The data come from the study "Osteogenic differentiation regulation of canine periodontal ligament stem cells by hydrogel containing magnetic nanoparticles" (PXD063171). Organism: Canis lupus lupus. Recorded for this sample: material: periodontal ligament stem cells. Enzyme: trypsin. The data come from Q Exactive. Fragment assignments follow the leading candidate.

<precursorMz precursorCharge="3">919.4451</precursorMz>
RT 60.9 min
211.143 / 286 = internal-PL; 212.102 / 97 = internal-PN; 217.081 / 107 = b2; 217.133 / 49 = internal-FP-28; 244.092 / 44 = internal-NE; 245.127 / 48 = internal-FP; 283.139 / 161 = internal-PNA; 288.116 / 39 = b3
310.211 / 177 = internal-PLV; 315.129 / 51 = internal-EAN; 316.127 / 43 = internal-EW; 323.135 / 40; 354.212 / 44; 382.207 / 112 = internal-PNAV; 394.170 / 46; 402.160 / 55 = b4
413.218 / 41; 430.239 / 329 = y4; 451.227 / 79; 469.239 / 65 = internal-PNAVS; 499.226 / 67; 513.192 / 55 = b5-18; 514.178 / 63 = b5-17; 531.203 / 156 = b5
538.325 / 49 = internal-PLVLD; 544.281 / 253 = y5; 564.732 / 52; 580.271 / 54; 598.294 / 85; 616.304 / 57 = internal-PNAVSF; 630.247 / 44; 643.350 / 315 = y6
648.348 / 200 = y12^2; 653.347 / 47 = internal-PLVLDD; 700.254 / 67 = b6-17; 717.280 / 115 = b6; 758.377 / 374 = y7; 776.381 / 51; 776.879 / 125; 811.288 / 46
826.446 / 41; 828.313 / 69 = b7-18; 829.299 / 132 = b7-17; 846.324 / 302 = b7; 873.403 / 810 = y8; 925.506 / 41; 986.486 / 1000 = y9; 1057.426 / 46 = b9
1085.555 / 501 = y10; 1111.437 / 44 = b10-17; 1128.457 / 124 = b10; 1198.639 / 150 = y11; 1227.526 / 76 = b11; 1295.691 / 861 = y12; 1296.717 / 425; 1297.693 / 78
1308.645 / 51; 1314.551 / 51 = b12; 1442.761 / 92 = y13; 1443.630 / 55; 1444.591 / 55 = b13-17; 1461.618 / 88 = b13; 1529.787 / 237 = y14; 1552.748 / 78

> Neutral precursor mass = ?
2755.313 Da, obtained as 3 × (m/z − 1.00728).

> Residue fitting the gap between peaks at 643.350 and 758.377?
The observed gap, 115.027, agrees with the residue mass of aspartate (D), 115.027.

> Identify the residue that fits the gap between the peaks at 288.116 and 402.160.
Observed difference: 114.044. Matching residue: asparagine (N). Residue mass: 114.043.

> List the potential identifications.
SEANEWEPNAVSFPLVLDDVNPSAR 99%

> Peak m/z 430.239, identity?
m/z 430.239 is identified as y4, representing the last 4 residues (PSAR), charge 1+.

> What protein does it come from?
Discoidin domain-containing receptor 2 (DDR2, A0A8C0S5T8), residues 365 to 389.